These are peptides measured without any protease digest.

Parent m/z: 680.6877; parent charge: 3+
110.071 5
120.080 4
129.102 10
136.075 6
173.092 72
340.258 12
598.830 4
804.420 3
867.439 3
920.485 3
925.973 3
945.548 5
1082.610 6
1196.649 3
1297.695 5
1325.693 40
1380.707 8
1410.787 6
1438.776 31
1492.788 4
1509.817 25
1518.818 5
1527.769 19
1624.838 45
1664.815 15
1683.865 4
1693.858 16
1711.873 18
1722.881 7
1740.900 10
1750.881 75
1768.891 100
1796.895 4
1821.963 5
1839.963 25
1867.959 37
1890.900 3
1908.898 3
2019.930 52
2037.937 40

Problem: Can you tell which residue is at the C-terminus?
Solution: Residue: glycine (G).

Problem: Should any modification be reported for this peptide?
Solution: Nope.

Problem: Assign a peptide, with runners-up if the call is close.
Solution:
* ALQYLRLSHNELADSGVPG (0.99)

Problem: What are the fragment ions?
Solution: 1768.891 b16+ | 1750.881 b16-H2O+ | 173.092 y2+ | 1624.838 b14+ | 1325.693 b11+ | 1867.959 b17+ | 1438.776 b12+ | 1839.963 a17+ | 1509.817 b13+ | 1711.873 b15+ | 1693.858 b15-H2O+ | 1740.900 a16+ | 1410.787 a12+ | 1082.610 b9+ | 136.075 imm. Y | 110.071 imm. H | 945.548 b8+ | 1297.695 a11+ | 1492.788 b13-NH3+ | 598.830 b10++ | 925.973 b17-NH3++ | 1196.649 b10+

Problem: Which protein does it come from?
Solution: Lumican (LUM, Q05443), residues 234 to 252.

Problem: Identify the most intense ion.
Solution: m/z 1768.891 is labelled b16+, which refers to the first 16 residues (ALQYLRLSHNELADSG), charge 1+.